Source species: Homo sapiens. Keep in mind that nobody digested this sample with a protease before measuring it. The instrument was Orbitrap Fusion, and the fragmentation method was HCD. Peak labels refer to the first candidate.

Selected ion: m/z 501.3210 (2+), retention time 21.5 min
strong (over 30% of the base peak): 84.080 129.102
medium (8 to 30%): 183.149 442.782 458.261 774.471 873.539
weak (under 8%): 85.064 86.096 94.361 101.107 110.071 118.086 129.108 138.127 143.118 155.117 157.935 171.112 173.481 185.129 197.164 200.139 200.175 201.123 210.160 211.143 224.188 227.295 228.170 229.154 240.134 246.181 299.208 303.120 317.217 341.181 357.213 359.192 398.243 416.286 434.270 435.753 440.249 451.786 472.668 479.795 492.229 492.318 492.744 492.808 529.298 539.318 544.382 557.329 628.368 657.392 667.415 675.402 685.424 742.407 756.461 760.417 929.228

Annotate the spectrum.
Imm-K-NH3 84.080
a1+ 101.107
y1+ 118.086
a2+ 200.175
b2-H2O+ 210.160
b2-NH3+ 211.143
b2+ 228.170
y2-NH3+ 229.154
y2+ 246.181
y3-H2O+ 299.208
y3+ 317.217
internal TEK-H2O 341.181
internal EKV 357.213
internal TEK 359.192
y4+ 416.286
b8-NH3++ 434.270
b4-H2O+ 440.249
b8++ 442.782
b4+ 458.261
prec-H2O++ 492.318
prec-NH3++ 492.808
y5+ 544.382
b6-H2O+ 667.415
b6+ 685.424
b7+ 756.461
y7+ 774.471
y8+ 873.539

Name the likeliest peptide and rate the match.
KVTEKVAKV - secure, 99%

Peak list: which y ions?
y1, y2, y3, y4, y5, y7 and y8.